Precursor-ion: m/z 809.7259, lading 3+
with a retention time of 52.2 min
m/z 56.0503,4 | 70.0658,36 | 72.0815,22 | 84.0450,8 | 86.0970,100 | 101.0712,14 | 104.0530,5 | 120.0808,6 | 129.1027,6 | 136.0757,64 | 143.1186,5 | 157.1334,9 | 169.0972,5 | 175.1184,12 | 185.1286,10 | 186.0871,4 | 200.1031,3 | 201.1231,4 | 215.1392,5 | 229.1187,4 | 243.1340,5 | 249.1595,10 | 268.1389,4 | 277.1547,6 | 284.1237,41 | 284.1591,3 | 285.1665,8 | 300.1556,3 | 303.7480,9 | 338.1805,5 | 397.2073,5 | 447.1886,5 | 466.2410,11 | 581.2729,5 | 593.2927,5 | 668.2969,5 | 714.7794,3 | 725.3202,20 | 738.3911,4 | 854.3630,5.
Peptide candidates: {"QRPQLDYPADLYLEGSDQYR": "90%"}
Modifications: none | Molecular formula: C107H159N29O36 | Theoretical neutral mass: 2426.1503 Da | Precursor mass error: +2.3 ppm | Intensity explained: 81% | Cleavages seen: 9 of 19 | Neutral mass: 2426.156 Da | Stretches of unproven order: Q1-R2, P3-D6, Y7-L13
Fragment annotation:
ion	m/z
immonium P	70.0658
immonium E-H2O	84.0450
immonium L/I	86.0970
a1	101.0712
immonium Y	136.0757
int(PA)	169.0972
y1	175.1184
int(LD-CO)	201.1231
int(LE-CO)	215.1392
int(LD)	229.1187
int(LE)	243.1340
int(LY-CO)	249.1595
b2-NH3	268.1389
int(LY)	277.1547
int(PAD)	284.1237
b2	285.1665
int(ADL)	300.1556
y2	338.1805
int(PADL)	397.2073
int(DYPA)	447.1886
y3	466.2410
y4	581.2729
y5	668.2969
y6	725.3202
b6	738.3911
y7	854.3630

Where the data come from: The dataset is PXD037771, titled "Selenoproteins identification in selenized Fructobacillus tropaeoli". The sample is from Fructobacillus tropaeoli. Sample details: strain: CRL 2034; material: cell-free extract; medium: MRSf; time: 24 h growth; extract: size-exclusion chromatography selenium peak fraction, trypsin digest. The proteins underwent trypsin digestion. The measurements used Q Exactive HF as the mass spectrometer and HCD for fragmentation.